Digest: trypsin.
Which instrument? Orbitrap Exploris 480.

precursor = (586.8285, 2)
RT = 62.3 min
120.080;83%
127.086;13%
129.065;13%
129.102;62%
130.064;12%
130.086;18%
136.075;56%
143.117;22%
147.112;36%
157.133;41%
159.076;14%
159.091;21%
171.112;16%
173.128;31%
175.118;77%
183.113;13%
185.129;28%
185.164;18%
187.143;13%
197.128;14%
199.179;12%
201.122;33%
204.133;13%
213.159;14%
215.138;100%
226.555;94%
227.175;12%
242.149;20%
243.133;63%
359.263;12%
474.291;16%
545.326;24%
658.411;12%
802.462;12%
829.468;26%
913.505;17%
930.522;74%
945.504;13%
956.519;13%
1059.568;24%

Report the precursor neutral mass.
Subtract 1.00728 from the m/z and multiply the result by 2: 1171.642 Da.

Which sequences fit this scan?
IETGNLADLVK - almost certain, 99%

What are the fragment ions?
{"147.112": "y1+", "359.263": "y3+", "474.291": "y4+", "545.326": "y5+", "658.411": "y6+", "829.468": "y8+", "930.522": "y9+", "1059.568": "y10+", "243.133": "b2+", "129.102": "y1-H2O+", "130.086": "y1-NH3+", "913.505": "y9-NH3+", "215.138": "a2+"}

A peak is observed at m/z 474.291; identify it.
What appears at m/z 474.291 is y4+, namely the last 4 residues (DLVK), charge 1+.

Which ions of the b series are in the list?
b2.

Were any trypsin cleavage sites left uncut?
None were missed.

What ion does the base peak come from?
The identity of the m/z 215.138 peak is a2+: the first 2 residues (IE), charge 1+, minus CO.